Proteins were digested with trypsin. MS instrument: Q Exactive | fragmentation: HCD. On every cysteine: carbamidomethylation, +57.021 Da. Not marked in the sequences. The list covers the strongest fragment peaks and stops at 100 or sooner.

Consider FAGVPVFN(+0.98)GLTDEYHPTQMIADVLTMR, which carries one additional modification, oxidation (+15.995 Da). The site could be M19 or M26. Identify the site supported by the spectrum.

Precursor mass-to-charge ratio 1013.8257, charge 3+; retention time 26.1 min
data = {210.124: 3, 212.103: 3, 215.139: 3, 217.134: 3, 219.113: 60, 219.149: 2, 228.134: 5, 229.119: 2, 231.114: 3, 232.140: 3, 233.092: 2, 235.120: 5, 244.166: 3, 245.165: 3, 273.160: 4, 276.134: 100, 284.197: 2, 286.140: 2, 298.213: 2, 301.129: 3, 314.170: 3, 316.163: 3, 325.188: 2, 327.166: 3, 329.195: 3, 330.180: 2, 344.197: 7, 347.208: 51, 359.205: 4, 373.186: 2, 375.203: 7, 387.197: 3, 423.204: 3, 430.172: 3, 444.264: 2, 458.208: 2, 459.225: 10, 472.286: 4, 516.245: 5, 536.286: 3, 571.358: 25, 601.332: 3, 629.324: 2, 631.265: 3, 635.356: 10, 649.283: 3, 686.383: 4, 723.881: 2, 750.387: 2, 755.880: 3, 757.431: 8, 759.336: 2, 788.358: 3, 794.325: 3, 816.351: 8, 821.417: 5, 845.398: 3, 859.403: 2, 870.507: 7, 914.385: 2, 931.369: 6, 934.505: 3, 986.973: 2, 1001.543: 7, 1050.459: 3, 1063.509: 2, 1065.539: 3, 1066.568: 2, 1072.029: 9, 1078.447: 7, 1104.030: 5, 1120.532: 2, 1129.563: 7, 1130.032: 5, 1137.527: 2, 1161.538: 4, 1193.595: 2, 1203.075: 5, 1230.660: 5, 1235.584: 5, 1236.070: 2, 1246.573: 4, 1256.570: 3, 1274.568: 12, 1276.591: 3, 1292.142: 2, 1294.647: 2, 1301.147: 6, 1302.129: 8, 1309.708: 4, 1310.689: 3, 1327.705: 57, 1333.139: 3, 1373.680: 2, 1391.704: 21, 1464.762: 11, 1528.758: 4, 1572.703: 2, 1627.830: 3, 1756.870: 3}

Compatible with y5 at 635.356, y7 at 821.417 and b22^2 at 1203.075: M26. Not compatible: M19. The modification is placed on M26, which gives FAGVPVFN(+0.98)GLTDEYHPTQMIADVLTM(+15.99)R.

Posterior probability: 98%
Identified fragments: y3^2 (212.103); b2 (219.113); int(AGV) (228.134); b3 (276.134); int(N(+0.98)GL) (286.140); int(AGVP) (325.188); int(PTQ) (327.166); int(PVF) (344.197); a4 (347.208); y3-CH4SO (359.205); b4 (375.203); y3 (423.204); int(EYH) (430.172); int(PTQM) (458.208); int(PVFN(+0.98)) (459.225); y4-CH4SO (472.286); int(PVFN(+0.98)G) (516.245); y4 (536.286); y5-CH4SO (571.358); y5 (635.356); y6-CH4SO (686.383); y6 (750.387); y13-H2O^2 (755.880); y7 (821.417); y8-CH4SO (870.507); y8 (934.505); y9-CH4SO (1001.543); y9 (1065.539); y19-CH4SO^2 (1072.029); y19^2 (1104.030); y20^2 (1161.538); y10 (1193.595); b22^2 (1203.075); y11 (1294.647); y12-CH4SO (1327.705); y23^2 (1333.139); y12-H2O (1373.680); y12 (1391.704); y13-CH4SO (1464.762); y13 (1528.758); y14-CH4SO (1627.830); y15-CH4SO (1756.870)